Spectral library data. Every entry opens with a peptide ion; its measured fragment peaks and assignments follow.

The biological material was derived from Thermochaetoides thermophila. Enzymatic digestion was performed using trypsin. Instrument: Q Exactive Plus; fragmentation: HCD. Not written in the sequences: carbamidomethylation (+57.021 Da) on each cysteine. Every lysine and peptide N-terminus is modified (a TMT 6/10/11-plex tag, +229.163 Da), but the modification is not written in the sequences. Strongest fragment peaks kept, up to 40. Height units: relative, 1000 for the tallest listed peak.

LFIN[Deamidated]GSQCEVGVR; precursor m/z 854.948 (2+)
[158.092,35] [y1-17]
[173.471,35]
[175.119,164] [y1]
[230.170,467] [cleaved tag]
[248.180,60]
[314.181,45] [y3-17]
[315.258,206] [a1]
[331.207,37] [y3]
[343.253,398] [b1]
[376.275,73]
[430.276,139] [y4]
[462.327,73] [a2]
[490.322,427] [b2]
[575.410,60] [a3]
[603.406,251] [b3]
[621.415,57]
[678.329,33]
[690.434,58] [a4]
[718.433,574] [b4]
[775.453,43] [b5]
[845.944,72] [parent-18^2]
[846.443,95] [parent-18^2 13C]
[862.483,41] [b6]
[947.531,47]
[990.546,78] [b7]
[991.460,1000] [y9]
[1003.492,64]
[1060.476,48]
[1088.476,38] [y10-18]
[1089.468,70] [y10-17]
[1106.487,466] [y10]
[1219.571,162] [y11]
[1279.618,89] [b9]
[1366.641,178] [y12]
[1480.721,35]
[1535.778,43]
[1537.796,57]
[1538.803,60]
[1551.760,113]
[1554.770,92]
Confidence: secure, 99%

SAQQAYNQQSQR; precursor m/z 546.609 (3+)
[101.071,307] [Q immonium]
[110.071,263]
[136.075,461] [Y immonium]
[149.539,236]
[149.545,388]
[149.551,484]
[149.559,812]
[149.565,339]
[149.572,249]
[149.578,164]
[173.469,403]
[175.118,231] [y1]
[200.139,506]
[228.133,143]
[230.170,346] [cleaved tag]
[248.180,1000]
[258.652,165]
[376.275,142]
[388.239,328] [b2]
[390.209,173] [y3]
[447.311,211]
[510.778,331]
[516.297,530] [b3]
[517.277,172]
[517.527,142]
[521.528,251]
[521.783,294]
[535.272,157]
[585.290,250]
[634.376,157]
[644.356,417] [b4]
[646.323,227] [y5]
[705.416,211]
[715.391,562] [b5]
[760.368,574] [y6]
[862.481,186]
[863.484,469]
[906.407,177] [y7-17]
[923.432,376] [y7]
[994.466,151] [y8]
Confidence: secure, 99%

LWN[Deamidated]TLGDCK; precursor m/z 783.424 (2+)
[110.071,146]
[120.081,141]
[136.075,57]
[159.091,63] [W immonium]
[173.149,72]
[173.464,134]
[173.473,56]
[175.119,92]
[230.170,750] [cleaved tag]
[248.180,329]
[315.258,192] [a1]
[343.253,482] [b1]
[376.274,237] [y1]
[442.322,109]
[447.312,105]
[501.338,59] [a2]
[529.333,208] [b2]
[536.305,419] [y2]
[547.343,100]
[555.406,163]
[562.340,78]
[644.359,1000] [b3]
[668.490,161]
[675.424,77]
[708.353,148] [y4]
[745.407,71] [b4]
[760.389,57]
[774.417,148] [parent-18^2]
[821.439,134] [y5]
[858.487,54] [b5]
[922.485,948] [y6]
[991.512,55]
[1030.538,225] [b7]
[1037.512,365] [y7]
[1223.590,270] [y8]
[1336.677,80]
[1407.719,80]
[1408.709,182]
[1410.721,196]
[1411.719,269]
Confidence: secure, 99%

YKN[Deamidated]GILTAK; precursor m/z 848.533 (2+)
[149.537,90]
[149.543,154]
[149.549,125]
[149.557,445]
[149.563,137]
[149.570,155]
[149.576,100]
[173.468,218]
[230.170,551] [cleaved tag]
[248.180,188]
[376.274,278] [y1]
[433.263,66]
[447.313,74] [y2]
[473.326,130]
[548.358,106] [y3]
[652.420,64] [y8^2]
[661.444,83] [y4]
[750.488,144] [b2]
[768.500,135]
[770.975,65]
[783.421,70]
[816.502,114]
[827.027,65]
[828.763,64]
[831.548,908] [y6]
[839.524,91] [parent-18^2]
[840.028,107] [parent-18^2 13C]
[843.103,87]
[843.435,102]
[865.516,1000] [b3]
[886.947,87]
[907.965,86]
[916.974,81]
[946.575,158] [y7]
[973.503,93]
[1466.897,67]
[1537.928,105]
[1538.933,317]
[1540.936,287]
[1541.939,297]
Confidence: secure, 99%

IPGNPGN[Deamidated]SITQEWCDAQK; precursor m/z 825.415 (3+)
[110.071,67]
[159.091,200] [W immonium]
[173.470,147]
[230.113,81] [internal TQ]
[230.169,327] [cleaved tag]
[248.180,97]
[282.107,79]
[299.134,377]
[315.258,86] [a1]
[343.253,360] [b1]
[357.140,68] [internal PGN[Deamidated]S]
[370.207,115]
[376.274,507] [y1]
[397.111,92]
[398.202,241]
[455.223,135]
[473.326,81]
[504.333,254] [y2]
[523.343,159]
[553.201,127]
[575.370,283] [y3]
[611.370,621] [b4]
[618.285,140]
[690.397,359] [y4]
[749.438,1000]
[765.446,92] [b6]
[820.475,661]
[850.427,516] [y5]
[880.475,142] [b7]
[933.559,241]
[949.494,117] [b8-18]
[967.504,231] [b8]
[1036.504,306] [y6]
[1080.588,159] [b9]
[1094.617,149]
[1096.623,92]
[1153.643,396]
[1165.545,132] [y7]
[1394.656,95] [y9]
[1438.736,111] [b12]
Confidence: secure, 99%